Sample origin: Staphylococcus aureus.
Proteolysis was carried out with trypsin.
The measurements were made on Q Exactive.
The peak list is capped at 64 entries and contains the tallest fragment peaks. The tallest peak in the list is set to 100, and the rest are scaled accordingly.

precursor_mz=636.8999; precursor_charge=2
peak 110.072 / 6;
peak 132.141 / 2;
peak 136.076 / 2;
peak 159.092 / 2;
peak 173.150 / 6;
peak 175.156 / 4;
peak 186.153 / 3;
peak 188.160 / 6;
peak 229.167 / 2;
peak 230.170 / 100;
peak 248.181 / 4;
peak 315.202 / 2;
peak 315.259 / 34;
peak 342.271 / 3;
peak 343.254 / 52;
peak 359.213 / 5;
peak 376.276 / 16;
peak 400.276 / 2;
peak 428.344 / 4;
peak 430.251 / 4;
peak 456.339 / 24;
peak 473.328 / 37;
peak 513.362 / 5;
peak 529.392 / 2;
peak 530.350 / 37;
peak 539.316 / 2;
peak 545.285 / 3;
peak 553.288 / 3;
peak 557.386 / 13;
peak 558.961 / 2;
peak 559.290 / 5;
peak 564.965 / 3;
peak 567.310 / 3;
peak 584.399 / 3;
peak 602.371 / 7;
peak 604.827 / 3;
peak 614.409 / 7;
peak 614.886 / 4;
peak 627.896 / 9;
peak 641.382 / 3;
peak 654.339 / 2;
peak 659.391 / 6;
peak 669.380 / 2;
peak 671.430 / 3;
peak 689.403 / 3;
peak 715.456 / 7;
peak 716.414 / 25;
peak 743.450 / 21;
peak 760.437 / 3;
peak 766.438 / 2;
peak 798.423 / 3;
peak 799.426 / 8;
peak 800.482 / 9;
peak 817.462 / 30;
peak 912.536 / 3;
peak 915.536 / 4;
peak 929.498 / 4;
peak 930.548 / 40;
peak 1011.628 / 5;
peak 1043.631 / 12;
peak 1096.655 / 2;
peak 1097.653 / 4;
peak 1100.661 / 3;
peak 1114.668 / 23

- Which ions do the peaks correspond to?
  376.28 y_1, 473.33 y_2, 530.35 y_3, 659.39 y_4, 716.41 y_5, 817.46 y_6, 930.55 y_7, 343.25 b_1, 456.34 b_2, 557.39 b_3, 614.41 b_4, 743.45 b_5, 641.38 y_4-H2O, 912.54 y_7-H2O, 315.26 a_1, 428.34 a_2, 529.39 a_3, 715.46 a_5, 627.90 parent-H2O^2, 230.17 whole tag

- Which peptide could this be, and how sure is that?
  [+229.1629]-ILTGEGPK[+229.1629]
Assignment confidence: very high